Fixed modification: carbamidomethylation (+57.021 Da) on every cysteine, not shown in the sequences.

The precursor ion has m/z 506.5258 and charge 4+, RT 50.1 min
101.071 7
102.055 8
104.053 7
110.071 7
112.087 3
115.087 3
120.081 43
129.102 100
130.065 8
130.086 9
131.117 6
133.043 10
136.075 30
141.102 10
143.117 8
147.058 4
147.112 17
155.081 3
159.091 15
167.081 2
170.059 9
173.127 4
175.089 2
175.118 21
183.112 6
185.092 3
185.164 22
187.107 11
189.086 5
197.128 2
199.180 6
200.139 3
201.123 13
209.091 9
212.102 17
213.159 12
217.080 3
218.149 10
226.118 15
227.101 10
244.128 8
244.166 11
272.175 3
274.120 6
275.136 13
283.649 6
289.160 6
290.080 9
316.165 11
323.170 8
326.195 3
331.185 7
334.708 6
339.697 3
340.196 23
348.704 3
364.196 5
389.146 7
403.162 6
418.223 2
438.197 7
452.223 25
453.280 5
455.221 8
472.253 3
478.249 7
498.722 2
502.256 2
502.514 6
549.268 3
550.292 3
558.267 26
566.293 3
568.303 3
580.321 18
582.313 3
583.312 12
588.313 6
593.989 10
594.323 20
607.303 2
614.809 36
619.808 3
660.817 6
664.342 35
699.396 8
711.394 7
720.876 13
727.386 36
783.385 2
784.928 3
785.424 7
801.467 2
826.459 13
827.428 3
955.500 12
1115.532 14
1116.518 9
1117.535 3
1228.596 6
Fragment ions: 175.118 (y1 +R); 289.160 (y2 +N); 452.223 (y3 +Y); 580.321 (y4 +K); 727.386 (y5 +F); 364.196 (y5++); 826.459 (y6 +V); 955.500 (y7 +E); 478.249 (y7++); 1115.532 (y8 +C); 558.267 (y8++); 1228.596 (y9 +L); 614.809 (y9++); 664.342 (y10++ +V); 720.876 (y11++ +L); 784.928 (y12++ +K); 593.989 (y14+++ +PN); 244.128 (b2 +KD); 455.221 (b4 +PN); 583.312 (b5 +K); 348.704 (b6++ +L); 549.268 (y8-H2O++); 226.118 (b2-H2O); 227.101 (b2-NH3); 323.170 (b3-H2O); 438.197 (b4-NH3); 566.293 (b5-NH3); 283.649 (b5-NH3++); 339.697 (b6-H2O++); 340.196 (b6-NH3++); 185.164 (internal-LV-CO); 212.102 (internal-PN); 213.159 (internal-LV); 274.120 (internal-LC); 290.080 (internal-CE); 389.146 (internal-CEV); 403.162 (internal-LCE); 453.280 (internal-PNKL); 102.055 (imm. E); 112.087 (imm. R-NH3); 120.081 (imm. F); 133.043 (imm. C(cam)); 136.075 (imm. Y); 594.323 (y14+++ isotope)
Proposed peptide: KDPNKLVLCEVFKYNR
Match confidence: 0.99
Elemental formula: C91H147N25O25S
Monoisotopic mass: 2022.0721 Da
Precursor mass error: +1.0 ppm
Backbone bonds with an ion: 13 of 15
Taxon: Homo sapiens
Order not shown by the fragments: K1-D2, P3-N4

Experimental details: The origin of the sample is Homo sapiens. Recorded for this sample: material: ejaculated spermatozoa. The protein sample was treated with trypsin for digestion. Acquired with HCD fragmentation.